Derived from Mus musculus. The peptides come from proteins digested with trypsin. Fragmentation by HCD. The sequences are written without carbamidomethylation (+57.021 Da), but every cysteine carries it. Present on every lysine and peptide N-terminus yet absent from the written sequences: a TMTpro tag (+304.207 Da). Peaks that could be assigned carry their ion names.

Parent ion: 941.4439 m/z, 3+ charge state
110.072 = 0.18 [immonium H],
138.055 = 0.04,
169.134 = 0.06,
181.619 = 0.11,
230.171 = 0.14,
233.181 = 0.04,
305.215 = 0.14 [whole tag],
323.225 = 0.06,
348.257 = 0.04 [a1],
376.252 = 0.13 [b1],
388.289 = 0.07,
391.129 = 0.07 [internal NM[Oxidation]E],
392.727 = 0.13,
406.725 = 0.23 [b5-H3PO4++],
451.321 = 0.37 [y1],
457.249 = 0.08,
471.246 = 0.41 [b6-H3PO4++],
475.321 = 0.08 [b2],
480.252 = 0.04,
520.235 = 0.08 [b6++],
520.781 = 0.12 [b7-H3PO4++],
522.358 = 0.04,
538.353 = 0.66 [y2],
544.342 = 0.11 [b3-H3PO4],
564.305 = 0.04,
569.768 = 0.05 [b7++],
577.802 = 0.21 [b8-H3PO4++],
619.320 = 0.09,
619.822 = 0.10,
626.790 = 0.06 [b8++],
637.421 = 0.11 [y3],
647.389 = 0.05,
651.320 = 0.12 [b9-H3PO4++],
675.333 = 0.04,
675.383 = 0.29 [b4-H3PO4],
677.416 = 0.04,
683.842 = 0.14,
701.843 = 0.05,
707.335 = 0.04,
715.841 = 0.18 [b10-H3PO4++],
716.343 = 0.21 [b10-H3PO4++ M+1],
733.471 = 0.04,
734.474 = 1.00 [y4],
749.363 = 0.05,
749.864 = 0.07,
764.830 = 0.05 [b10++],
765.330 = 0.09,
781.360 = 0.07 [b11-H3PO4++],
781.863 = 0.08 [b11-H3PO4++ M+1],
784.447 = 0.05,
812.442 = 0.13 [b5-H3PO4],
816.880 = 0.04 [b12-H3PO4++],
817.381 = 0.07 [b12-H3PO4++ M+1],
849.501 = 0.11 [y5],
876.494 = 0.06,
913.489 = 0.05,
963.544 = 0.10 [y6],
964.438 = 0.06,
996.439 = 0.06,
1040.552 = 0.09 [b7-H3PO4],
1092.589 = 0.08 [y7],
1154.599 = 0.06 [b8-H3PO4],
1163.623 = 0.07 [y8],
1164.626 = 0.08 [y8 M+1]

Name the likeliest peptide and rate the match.
  AVS[Phospho]MHEVNM[Oxidation]EMAENDPVSK, 0.99